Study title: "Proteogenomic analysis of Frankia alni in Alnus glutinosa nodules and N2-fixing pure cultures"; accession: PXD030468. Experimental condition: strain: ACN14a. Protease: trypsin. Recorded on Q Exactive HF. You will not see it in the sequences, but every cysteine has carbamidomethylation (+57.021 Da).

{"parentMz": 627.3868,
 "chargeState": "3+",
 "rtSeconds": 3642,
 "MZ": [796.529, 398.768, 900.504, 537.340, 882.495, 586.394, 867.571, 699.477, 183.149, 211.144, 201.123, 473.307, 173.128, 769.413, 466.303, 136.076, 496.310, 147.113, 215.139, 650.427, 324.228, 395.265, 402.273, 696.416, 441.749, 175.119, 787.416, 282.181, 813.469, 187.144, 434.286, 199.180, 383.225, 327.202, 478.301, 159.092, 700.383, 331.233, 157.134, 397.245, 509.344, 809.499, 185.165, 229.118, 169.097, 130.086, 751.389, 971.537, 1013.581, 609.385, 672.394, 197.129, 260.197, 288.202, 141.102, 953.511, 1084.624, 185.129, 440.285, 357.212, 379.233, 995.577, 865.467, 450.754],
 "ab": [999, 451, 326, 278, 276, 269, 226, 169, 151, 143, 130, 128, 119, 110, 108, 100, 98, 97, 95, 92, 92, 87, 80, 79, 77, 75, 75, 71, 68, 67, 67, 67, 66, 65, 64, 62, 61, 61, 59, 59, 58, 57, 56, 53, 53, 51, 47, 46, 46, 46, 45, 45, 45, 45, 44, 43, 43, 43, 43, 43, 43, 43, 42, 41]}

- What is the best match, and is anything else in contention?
  IDKITELSIAPLLAAAIK (confidence 99%)

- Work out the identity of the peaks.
  y8: 796.529
y8(2+): 398.768
b8: 900.504
int PLLAAA: 537.340
b8-18: 882.495
y6: 586.394
y9: 867.571
y7: 699.477
int PL-28: 183.149
int PL: 211.144
a2: 201.123
y5: 473.307
int PLLAA: 466.303
y1: 147.113
int IT: 215.139
int PLL: 324.228
int IAPL: 395.265
y4: 402.273
b8-18(2+): 441.749
int IAP: 282.181
b7: 813.469
int IT-28: 187.144
y9(2+): 434.286
int LAAA: 327.202
b6: 700.383
y3: 331.233
int IA-28: 157.134
b2: 229.118
int AP: 169.097
y1-17: 130.086
b9: 1013.581
a6: 672.394
int IT-18: 197.129
y2: 260.197
int AP-28: 141.102
b10: 1084.624
int IA: 185.129
b3: 357.212
b9-18: 995.577
b8(2+): 450.754

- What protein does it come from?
  Ribose-phosphate pyrophosphokinase (prs, Q0RCC1), residues 291 to 308.